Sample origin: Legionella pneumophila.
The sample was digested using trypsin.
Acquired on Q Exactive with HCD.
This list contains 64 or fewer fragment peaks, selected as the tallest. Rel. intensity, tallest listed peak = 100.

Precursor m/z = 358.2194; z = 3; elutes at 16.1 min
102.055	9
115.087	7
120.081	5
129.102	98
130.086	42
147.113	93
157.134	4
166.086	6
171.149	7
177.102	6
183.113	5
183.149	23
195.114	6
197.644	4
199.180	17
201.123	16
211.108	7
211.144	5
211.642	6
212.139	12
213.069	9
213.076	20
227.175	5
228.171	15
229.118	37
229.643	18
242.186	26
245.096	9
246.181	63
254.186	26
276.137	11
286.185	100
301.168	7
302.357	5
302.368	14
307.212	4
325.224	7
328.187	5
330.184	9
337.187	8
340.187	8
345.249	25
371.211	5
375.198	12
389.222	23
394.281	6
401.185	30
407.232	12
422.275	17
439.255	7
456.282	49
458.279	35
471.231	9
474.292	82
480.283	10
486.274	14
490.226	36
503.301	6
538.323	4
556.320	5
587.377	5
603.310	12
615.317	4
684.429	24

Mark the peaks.
147.113 (y1 +K), 246.181 (y2 +V), 345.249 (y3 +V), 474.292 (y4 +E), 587.377 (y5 +I), 684.429 (y6 +P), 480.283 (y8^2 +KM[Oxidation]), 242.186 (b2 +LK), 389.222 (b3 +M[Oxidation]), 195.114 (b3^2), 486.274 (b4 +P), 129.102 (y1-H2O), 130.086 (y1-NH3), 228.171 (y2-H2O), 456.282 (y4-H2O), 407.232 (y7-H2O^2), 325.224 (b3-CH4SO), 371.211 (b3-H2O), 422.275 (b4-CH4SO), 458.279 (a4), 328.187 (int. EVV), 340.187 (int. PIE), 439.255 (int. PIEV), 538.323 (int. PIEVV), 102.055 (immonium E)

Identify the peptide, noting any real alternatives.
LKM[Oxidation]PIEVVK, probability 99%

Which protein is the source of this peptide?
DUF945 domain-containing protein (JBK99_07375, A0A4V4P5E0), residues 393 to 401 (shared; other genes: 6).

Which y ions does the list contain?
y1, y2, y3, y4, y5, y6 and y8.